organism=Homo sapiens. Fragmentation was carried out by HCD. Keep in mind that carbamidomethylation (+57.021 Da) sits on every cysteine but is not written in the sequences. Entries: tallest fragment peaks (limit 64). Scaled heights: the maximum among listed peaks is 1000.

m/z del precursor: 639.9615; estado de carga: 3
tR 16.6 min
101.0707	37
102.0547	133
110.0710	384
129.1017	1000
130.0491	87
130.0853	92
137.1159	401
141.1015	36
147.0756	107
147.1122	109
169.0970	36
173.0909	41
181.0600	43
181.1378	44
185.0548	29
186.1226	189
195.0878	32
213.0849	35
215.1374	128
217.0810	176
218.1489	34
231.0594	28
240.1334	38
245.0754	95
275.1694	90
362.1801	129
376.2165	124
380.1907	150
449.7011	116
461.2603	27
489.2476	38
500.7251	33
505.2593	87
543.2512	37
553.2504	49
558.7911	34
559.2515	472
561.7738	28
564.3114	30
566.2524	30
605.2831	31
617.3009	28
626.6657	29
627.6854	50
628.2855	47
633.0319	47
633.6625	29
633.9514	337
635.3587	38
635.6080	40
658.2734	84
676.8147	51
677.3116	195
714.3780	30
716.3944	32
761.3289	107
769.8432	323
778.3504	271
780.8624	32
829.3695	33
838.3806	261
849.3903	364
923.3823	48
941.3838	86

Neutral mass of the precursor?
First m/z − 1.00728, then × 3: 1916.863 Da.

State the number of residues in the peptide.
Number of residues: 20.

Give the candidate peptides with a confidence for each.
1) ELHGEGSSSGKATGDETGAK - very high

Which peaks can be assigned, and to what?
y1-H2O: 129.1017
y18(3+): 559.2515
immonium H: 110.0710
y9: 849.3903
prec-H2O(3+): 633.9514
y17(2+): 769.8432
y8: 778.3504
y18(2+): 838.3806
y7: 677.3116
int. GK: 186.1226
int. DE-CO: 217.0810
b3: 380.1907
a1: 102.0547
b3-H2O: 362.1801
a2: 215.1374
y4: 376.2165
y1: 147.1122
y8-NH3: 761.3289
int. DE: 245.0754
y1-NH3: 130.0853
y3: 275.1694
y5: 505.2593
b10: 941.3838
y15(2+): 676.8147
b10-H2O: 923.3823
int. AT: 173.0909
y10(2+): 489.2476
y2: 218.1489
y18-H2O(2+): 829.3695
int. HG: 195.0878
b5: 566.2524